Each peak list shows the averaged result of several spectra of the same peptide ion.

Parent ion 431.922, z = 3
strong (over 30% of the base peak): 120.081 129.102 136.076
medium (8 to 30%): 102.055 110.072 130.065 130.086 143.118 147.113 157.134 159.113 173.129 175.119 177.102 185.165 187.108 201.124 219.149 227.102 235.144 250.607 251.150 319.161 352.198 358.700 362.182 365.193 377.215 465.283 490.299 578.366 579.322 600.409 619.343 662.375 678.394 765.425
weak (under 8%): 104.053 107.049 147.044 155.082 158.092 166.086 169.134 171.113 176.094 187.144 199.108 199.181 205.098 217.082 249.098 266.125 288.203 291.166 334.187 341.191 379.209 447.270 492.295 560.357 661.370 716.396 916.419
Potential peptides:
1. LHTLLPELTTR, almost certain, 99%
Monoisotopic mass: 1292.7452 Da
Protein match: Uncharacterized sugar kinase YegV (yegV, P76419)
Location: 6-16
Residues whose order the peaks leave open: L1-H2
Peak identities:
  175.119 y1 +R
  377.215 y3 +TT
  490.299 y4 +L
  619.343 y5 +E
  716.396 y6 +P
  358.700 y6++
  251.150 b2 +LH
  352.198 b3 +T
  465.283 b4 +L
  578.366 b5 +L
  158.092 y1-NH3
  334.187 b3-H2O
  447.270 b4-H2O
  560.357 b5-H2O
  102.055 immonium E
  110.072 immonium H

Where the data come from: The sample was taken from Escherichia coli. The technique used to fragment the peptides was HCD.